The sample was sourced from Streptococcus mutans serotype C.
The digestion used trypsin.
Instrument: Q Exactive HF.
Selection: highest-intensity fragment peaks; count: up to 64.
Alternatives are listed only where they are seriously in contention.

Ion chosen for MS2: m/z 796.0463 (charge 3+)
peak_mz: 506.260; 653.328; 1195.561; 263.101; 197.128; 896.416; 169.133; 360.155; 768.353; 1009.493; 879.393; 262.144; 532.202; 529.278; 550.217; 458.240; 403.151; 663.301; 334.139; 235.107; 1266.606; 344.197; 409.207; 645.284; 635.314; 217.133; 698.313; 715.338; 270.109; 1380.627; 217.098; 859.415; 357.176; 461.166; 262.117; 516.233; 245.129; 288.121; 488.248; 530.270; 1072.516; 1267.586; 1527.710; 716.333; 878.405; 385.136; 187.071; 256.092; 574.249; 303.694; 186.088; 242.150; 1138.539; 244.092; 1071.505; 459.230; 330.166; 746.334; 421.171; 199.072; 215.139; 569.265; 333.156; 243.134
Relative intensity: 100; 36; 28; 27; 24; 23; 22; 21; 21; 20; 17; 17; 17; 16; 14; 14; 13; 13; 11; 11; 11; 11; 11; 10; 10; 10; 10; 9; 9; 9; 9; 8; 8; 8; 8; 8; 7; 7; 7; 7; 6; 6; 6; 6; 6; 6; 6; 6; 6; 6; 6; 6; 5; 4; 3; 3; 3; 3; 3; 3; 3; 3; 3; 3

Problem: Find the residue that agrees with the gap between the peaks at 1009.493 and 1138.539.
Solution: The two peaks differ by 129.046; this matches glutamate (E), residue mass 129.043.

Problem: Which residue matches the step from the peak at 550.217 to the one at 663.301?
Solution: They sit 113.084 apart, and that matches leucine or isoleucine (L/I) (residue mass 113.084).

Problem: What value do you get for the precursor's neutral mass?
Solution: 2385.117 Da, i.e. (m/z − 1.00728) × 3.

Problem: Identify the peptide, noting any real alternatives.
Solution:
1) FDASEIPVFNAGEIQDFPFDK, secure, 99%

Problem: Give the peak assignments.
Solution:
m/z 169.133: internal PV-CO
m/z 186.088: internal NA
m/z 187.071: internal DA
m/z 197.128: internal PV
m/z 215.139: internal EI-CO
m/z 217.133: internal FP-CO
m/z 235.107: a2+
m/z 242.150: internal IQ
m/z 243.134: internal EI
m/z 244.092: internal QD
m/z 245.129: internal FP
m/z 262.117: internal FN
m/z 262.144: y2+
m/z 263.101: b2+
m/z 270.109: internal ASE-H2O
m/z 288.121: internal ASE
m/z 330.166: internal SEI
m/z 333.156: internal FNA
m/z 334.139: b3+
m/z 344.197: internal PVF
m/z 357.176: internal IQD
m/z 360.155: internal DFP
m/z 409.207: y3+
m/z 421.171: b4+
m/z 458.240: internal PVFN
m/z 488.248: y4-H2O+
m/z 506.260: y4+
m/z 529.278: internal PVFNA
m/z 532.202: b5-H2O+
m/z 550.217: b5+
m/z 635.314: y5-H2O+
m/z 645.284: b6-H2O+
m/z 653.328: y5+
m/z 663.301: b6+
m/z 768.353: y6+
m/z 859.415: b8+
m/z 878.405: y7-H2O+
m/z 879.393: y7-NH3+
m/z 896.416: y7+
m/z 1009.493: y8+
m/z 1138.539: y9+
m/z 1195.561: y10+
m/z 1266.606: y11+
m/z 1380.627: y12+
m/z 1527.710: y13+

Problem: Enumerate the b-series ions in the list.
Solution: b2, b3, b4, b5, b6 and b8.

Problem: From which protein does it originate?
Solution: 3-oxoacyl-[acyl-carrier-protein] synthase 2 (fabF, A0AAX1K2D4), residues 41 to 61.

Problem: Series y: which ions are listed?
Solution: y2, y3, y4, y5, y6, y7, y8, y9, y10, y11, y12 and y13.

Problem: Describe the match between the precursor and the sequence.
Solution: Theoretical m/z 796.0461; mass error +0.2 ppm.